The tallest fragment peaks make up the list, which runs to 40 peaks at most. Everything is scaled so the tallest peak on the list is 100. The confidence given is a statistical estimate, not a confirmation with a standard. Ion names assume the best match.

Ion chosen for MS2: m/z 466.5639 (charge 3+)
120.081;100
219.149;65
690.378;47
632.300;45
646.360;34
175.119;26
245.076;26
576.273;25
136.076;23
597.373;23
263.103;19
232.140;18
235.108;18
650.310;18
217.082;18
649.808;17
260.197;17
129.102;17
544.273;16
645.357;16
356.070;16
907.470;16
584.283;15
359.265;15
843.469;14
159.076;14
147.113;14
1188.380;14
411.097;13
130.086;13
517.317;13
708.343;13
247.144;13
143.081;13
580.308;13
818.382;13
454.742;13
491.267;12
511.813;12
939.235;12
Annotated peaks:
* 147.113 = y1 +K
* 260.197 = y2 +L
* 359.265 = y3 +V
* 597.373 = y5 +TH
* 907.470 = y7 +YM[+15.9949]
* 576.273 = y9²⁺ +DE
* 649.808 = y10²⁺ +F
* 247.144 = b2 +VF
* 129.102 = y1-H2O
* 130.086 = y1-NH3
* 843.469 = y7-CH4SO
* 544.273 = y9-CH4SO²⁺
* 219.149 = a2
* 120.081 = imm F
* 136.076 = imm Y
* 650.310 = y10²⁺+i
Proposed sequence: VFDEYM[+15.9949]THVLK
Match confidence: confident, 99%
Alternative assignments: none
PTMs: oxidation on M6; Formula: C64H96N14O19S; Monoisotopic mass: 1396.6697 Da; Bond coverage: 7 of 10; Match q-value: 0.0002; From protein: Uncharacterized protein (CHLRE_06g258700v5, A0A2K3DMK8); Residues: 746-756; Protein's organism: Chlamydomonas reinhardtii; Measured neutral mass: 1396.670 Da; Order not fixed by the main ion series: D3-E4, Y5-M6, T7-H8

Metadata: The sample was taken from Chlamydomonas reinhardtii. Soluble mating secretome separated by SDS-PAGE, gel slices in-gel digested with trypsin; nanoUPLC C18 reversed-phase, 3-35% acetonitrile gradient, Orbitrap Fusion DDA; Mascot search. Conditions of this sample: material: soluble secretome of mating gametes; extract: SDS-PAGE gel slice, tryptic digest. Protease for the digest: trypsin. MS instrument: Orbitrap Fusion.